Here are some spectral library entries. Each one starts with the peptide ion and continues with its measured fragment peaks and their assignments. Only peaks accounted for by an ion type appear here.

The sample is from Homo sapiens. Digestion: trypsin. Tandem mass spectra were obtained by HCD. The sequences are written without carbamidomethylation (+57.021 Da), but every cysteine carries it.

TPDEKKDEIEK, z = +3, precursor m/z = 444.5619
• [101.107,5] (immonium K)
• [102.055,14] (immonium E)
• [129.102,100] (y1-H2O)
• [130.086,39] (y1-NH3)
• [147.113,50] (y1)
• [171.113,20] (a2)
• [199.107,4] (b2)
• [258.144,22] (y2-H2O)
• [276.155,13] (y2)
• [342.129,9] (int(PDE))
• [410.878,63] (y10(3+))
• [438.555,9] (prec-H2O(3+))
• [438.883,15] (prec-NH3(3+))
• [500.768,12] (y8-H2O(2+))
• [501.262,10] (int(DEKK))
• [509.774,9] (y8(2+))
• [518.280,10] (y4)
• [567.286,30] (y9(2+))
• [593.278,11] (b10(2+))
• [615.812,46] (y10(2+))
• [633.309,19] (y5)
• [743.394,4] (y6-H2O)
• [761.399,14] (y6)
• [889.506,4] (y7)
ID confidence: 99%

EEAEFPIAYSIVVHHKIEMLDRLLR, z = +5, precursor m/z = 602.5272
• [110.071,17] (immonium H)
• [120.081,36] (immonium F)
• [136.076,83] (immonium Y)
• [173.092,11] (int(EA-CO))
• [173.128,20] (int(SI-CO))
• [175.119,20] (y1)
• [183.149,58] (int(PI-CO))
• [201.087,61] (int(EA))
• [201.123,16] (int(SI))
• [207.112,36] (int(AY-CO))
• [211.144,24] (int(PI))
• [231.095,12] (a2)
• [235.107,17] (int(AY))
• [241.081,27] (b2-H2O)
• [245.128,10] (int(FP))
• [251.102,10] (int(YS))
• [277.118,10] (int(EF))
• [279.197,24] (y4(2+))
• [282.181,23] (int(PIA))
• [300.191,14] (int(SIV))
• [304.129,15] (int(AYS-H2O))
• [312.118,39] (b3-H2O)
• [322.139,17] (int(AYS))
• [330.128,12] (b3)
• [348.154,18] (int(AEF))
• [441.161,43] (b4-H2O)
• [458.773,14] (y7(2+))
• [459.175,14] (b4)
• [475.278,11] (y11(3+))
• [475.612,11] (y11(3+) 13C)
• [520.964,32] (y12(3+))
• [553.987,22] (y13(3+))
• [554.320,26] (y13(3+) 13C)
• [557.388,19] (y4)
• [579.836,15] (y9(2+))
• [587.010,51] (y14(3+))
• [588.229,23] (b5-H2O)
• [606.240,54] (b5)
• [624.704,41] (y15(3+))
• [643.884,30] (y10(2+))
• [653.715,100] (y16(3+))
• [703.292,31] (b6)
• [708.069,71] (y17(3+))
• [712.413,69] (y11(2+))
• [731.748,100] (y18(3+))
• [769.444,20] (y19(3+))
• [780.942,81] (y12(2+))
• [801.795,13] (y20(3+))
• [830.476,61] (y13(2+))
• [880.010,65] (y14(2+))
• [887.412,11] (b8)
• [936.553,20] (y15(2+))
• [980.068,43] (y16(2+))
• [1061.602,12] (y17(2+))
• [1097.118,15] (y18(2+))
ID confidence: 99%

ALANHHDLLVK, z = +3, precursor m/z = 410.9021
• [86.097,100] (immonium L/I)
• [110.072,12] (immonium H)
• [129.102,19] (y1-H2O)
• [130.086,13] (y1-NH3)
• [147.113,21] (y1)
• [157.133,51] (a2)
• [185.128,18] (b2)
• [246.181,7] (y2)
• [323.145,3] (int(ANH))
• [431.250,5] (y7(2+))
• [472.348,3] (y4)
• [479.264,3] (y8-H2O(2+))
• [488.275,2] (y8(2+))
• [523.791,7] (y9(2+))
• [580.330,3] (y10(2+))
• [587.380,2] (y5)
• [724.434,8] (y6)
ID confidence: 99%